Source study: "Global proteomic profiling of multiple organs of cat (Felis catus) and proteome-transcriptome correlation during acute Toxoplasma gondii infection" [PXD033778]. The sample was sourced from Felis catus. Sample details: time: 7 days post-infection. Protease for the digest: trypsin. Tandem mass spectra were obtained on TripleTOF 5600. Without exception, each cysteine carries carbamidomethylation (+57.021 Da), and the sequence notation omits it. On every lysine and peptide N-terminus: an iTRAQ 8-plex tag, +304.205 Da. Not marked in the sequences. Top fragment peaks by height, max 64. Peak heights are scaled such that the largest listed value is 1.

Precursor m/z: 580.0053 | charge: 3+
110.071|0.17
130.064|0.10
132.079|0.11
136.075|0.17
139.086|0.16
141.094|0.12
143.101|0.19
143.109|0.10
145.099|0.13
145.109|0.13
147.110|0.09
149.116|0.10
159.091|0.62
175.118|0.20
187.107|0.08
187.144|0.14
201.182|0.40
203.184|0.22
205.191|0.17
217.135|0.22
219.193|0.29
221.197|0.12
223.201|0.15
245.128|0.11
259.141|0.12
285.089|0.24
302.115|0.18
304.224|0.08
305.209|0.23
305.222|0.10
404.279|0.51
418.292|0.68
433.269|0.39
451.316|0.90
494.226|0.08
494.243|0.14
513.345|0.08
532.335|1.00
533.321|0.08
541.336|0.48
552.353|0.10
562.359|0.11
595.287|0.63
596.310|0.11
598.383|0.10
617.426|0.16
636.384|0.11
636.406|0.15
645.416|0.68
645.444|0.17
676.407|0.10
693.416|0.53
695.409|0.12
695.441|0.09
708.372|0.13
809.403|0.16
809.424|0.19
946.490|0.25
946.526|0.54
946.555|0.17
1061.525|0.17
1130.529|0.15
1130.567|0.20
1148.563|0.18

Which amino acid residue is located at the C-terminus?
K = lysine.

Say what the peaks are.
159.091: immonium W
305.209: cleaved tag
418.292: b1
451.316: y1
532.335: b2
617.426: a3
636.384: y3
645.416: b3
693.416: y4
946.526: b5

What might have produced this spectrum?
LNIWDVGGQK
Confidence: 0.99